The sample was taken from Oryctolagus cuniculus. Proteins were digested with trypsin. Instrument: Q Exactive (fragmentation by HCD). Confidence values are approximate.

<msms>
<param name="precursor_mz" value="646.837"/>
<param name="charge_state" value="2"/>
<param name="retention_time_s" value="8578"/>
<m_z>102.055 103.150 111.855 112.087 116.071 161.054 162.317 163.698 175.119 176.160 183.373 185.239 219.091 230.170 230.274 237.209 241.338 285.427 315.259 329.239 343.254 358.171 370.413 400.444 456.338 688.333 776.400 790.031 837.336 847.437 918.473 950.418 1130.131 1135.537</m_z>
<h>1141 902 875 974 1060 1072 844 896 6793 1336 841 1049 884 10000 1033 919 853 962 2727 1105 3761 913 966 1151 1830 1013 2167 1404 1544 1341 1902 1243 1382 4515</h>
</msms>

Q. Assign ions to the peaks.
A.
y1: 175.119
y8: 688.333
y9: 837.336
y10: 950.418
b1: 343.254
b2: 456.338
b6: 776.400
b7: 847.437
b8: 918.473
y3-NH3: 358.171
a1: 315.259
imm(E): 102.055
imm(R-NH3): 112.087
whole tag: 230.170

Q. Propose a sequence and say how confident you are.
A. [+229.1629]-LLC[+45.9877]GGGAAAER
ID confidence: confident
Alternatives: none in contention

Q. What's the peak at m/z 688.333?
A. What appears at m/z 688.333 is y8, namely the last 8 residues (GGGAAAER), charge 1+.

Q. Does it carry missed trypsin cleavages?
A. No missed cleavages.

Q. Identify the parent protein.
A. aldehyde dehydrogenase (NAD(+)) (ALDH2, A0A5F9DBD2), residues 388 to 398.